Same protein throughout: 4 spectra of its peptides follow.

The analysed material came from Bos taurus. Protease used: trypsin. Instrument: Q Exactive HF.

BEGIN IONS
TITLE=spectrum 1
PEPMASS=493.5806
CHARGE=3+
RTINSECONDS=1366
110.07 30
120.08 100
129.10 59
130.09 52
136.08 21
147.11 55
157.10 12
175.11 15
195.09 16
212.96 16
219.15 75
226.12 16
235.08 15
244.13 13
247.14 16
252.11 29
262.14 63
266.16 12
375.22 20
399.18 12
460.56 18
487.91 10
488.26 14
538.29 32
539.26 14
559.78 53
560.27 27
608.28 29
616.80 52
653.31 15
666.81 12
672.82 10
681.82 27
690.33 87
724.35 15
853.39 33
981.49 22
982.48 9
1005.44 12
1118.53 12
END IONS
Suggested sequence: VFNHKEADYIDK
Confidence in the match: secure, 99%
Peak labels: 110.07 [H immonium], 120.08 [F immonium], 129.10 [y1-H2O], 130.09 [y1-NH3], 136.08 [Y immonium], 147.11 [y1], 219.15 [a2], 244.13 [y2-H2O], 247.14 [b2], 252.11 [int. NH], 262.14 [y2], 266.16 [int. HK], 375.22 [y3], 399.18 [int. FNH], 460.56 [y11+++], 487.91 [precursor-NH3+++], 538.29 [y4], 559.78 [y9++], 608.28 [y10-NH3++], 616.80 [y10++], 653.31 [y5], 666.81 [b11++], 681.82 [y11-NH3++], 690.33 [y11++], 724.35 [y6], 853.39 [y7], 981.49 [y8], 1118.53 [y9]

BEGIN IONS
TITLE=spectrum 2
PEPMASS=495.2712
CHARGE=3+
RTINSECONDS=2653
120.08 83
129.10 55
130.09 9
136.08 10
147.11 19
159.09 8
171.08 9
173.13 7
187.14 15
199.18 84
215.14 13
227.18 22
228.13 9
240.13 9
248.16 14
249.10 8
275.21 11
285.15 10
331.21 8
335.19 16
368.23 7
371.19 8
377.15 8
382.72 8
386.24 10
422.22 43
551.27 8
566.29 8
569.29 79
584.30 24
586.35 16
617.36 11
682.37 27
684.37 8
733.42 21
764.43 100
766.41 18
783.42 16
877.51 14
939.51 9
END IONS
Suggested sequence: ESSIKGVTLFSSTK
Confidence in the match: secure, 99%
Peak labels: 120.08 [F immonium], 129.10 [y1-H2O], 130.09 [y1-NH3], 147.11 [y1], 159.09 [y3-H2O++], 187.14 [int. TL-CO], 215.14 [int. TL], 248.16 [y2], 285.15 [y5++], 335.19 [y3], 386.24 [int. SIKG], 422.22 [y4], 551.27 [y5-H2O], 569.29 [y5], 584.30 [b6-H2O], 682.37 [y6], 766.41 [y7-NH3], 783.42 [y7], 939.51 [y9]

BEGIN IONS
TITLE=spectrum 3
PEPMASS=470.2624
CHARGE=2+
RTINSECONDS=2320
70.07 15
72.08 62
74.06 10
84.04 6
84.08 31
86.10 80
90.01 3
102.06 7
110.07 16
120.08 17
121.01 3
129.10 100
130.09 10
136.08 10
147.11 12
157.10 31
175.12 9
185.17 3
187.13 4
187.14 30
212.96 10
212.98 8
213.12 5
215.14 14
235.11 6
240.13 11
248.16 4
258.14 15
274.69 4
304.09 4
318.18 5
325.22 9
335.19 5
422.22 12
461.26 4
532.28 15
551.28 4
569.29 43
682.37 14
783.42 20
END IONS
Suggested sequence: GVTLFSSTK
Confidence in the match: secure, 99%
Peak labels: 72.08 [V immonium], 74.06 [T immonium], 84.08 [K-NH3 immonium], 86.10 [L/I immonium], 120.08 [F immonium], 129.10 [a2], 130.09 [y1-NH3], 147.11 [y1], 157.10 [b2], 187.14 [int. TL-CO], 215.14 [int. TL], 235.11 [int. FS], 240.13 [b3-H2O], 248.16 [y2], 258.14 [b3], 335.19 [y3], 422.22 [y4], 461.26 [precursor-H2O++], 551.28 [y5-H2O], 569.29 [y5], 682.37 [y6], 783.42 [y7]

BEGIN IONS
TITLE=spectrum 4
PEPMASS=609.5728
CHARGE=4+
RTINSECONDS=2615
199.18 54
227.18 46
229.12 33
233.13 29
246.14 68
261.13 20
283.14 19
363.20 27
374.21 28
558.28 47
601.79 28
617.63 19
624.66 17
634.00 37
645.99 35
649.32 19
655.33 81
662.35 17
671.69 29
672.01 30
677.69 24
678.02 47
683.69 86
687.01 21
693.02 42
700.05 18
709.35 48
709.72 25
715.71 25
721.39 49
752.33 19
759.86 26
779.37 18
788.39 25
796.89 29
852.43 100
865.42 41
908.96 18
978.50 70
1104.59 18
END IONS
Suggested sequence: ATQAHENIIHSSGATGKM(ox)ILLLN
Confidence in the match: secure, 99%
Peak labels: 199.18 [int. II-CO], 227.18 [int. II], 229.12 [y2-NH3], 233.13 [int. M(ox)I-CO], 246.14 [y2], 261.13 [int. M(ox)I], 283.14 [b3-H2O], 374.21 [int. M(ox)IL], 558.28 [b10++], 601.79 [b11++], 617.63 [b18+++], 655.33 [b19+++], 693.02 [b20+++], 709.35 [b14++], 752.33 [b7], 759.86 [b15++], 779.37 [b16-H2O++], 788.39 [b16++], 852.43 [b17++], 865.42 [b8], 978.50 [b9]

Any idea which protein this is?
Zeta-crystallin (CRYZ, O97764).

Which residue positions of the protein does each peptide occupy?
VFNHKEADYIDK (197-208), ESSIKGVTLFSSTK (263-276), GVTLFSSTK (268-276), ATQAHENIIHSSGATGKMILLLN (308-330).

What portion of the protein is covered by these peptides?
The peptides include 49 of the 330 residues of the protein (15%).